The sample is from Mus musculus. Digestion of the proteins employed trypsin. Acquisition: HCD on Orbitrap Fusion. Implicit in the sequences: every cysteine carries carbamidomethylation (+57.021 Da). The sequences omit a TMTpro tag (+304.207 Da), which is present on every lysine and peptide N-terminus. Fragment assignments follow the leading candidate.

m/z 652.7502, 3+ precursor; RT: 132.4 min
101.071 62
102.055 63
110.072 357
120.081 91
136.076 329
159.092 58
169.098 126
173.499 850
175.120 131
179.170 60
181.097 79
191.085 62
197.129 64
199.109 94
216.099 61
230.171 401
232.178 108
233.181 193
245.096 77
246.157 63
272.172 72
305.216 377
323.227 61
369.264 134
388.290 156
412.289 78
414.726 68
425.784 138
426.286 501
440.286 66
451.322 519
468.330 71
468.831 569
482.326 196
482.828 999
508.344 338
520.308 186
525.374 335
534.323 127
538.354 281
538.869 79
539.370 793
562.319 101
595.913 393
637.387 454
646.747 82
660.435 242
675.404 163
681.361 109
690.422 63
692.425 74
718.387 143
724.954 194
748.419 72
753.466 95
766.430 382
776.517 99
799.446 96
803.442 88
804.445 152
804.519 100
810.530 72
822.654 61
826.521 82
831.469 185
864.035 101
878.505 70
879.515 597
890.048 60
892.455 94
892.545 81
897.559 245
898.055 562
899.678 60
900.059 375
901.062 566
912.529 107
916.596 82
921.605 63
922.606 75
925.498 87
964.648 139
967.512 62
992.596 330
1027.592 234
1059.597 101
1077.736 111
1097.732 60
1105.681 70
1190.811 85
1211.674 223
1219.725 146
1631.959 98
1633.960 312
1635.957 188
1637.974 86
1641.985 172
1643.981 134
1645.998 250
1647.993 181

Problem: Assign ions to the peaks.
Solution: y1 = 451.322 | y2 = 508.344 | y3 = 637.387 | y4 = 766.430 | y5 = 879.515 | y6 = 992.596 | y7 = 1105.681 | y8 = 1219.725 | b1^2 = 369.264 | b2^2 = 426.286 | b3 = 964.648 | b3^2 = 482.828 | b4 = 1077.736 | b4^2 = 539.370 | b5 = 1190.811 | b5^2 = 595.913 | b6^2 = 660.435 | b7^2 = 724.954 | b8^2 = 753.466 | y4-H2O = 748.419 | parent-H2O^3 = 646.747 | imm(E) = 102.055 | cleaved tag = 305.216

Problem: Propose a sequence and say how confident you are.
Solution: KNIILEEGK
Confidence: very high, 99%

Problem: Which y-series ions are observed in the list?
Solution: y1, y2, y3, y4, y5, y6, y7 and y8.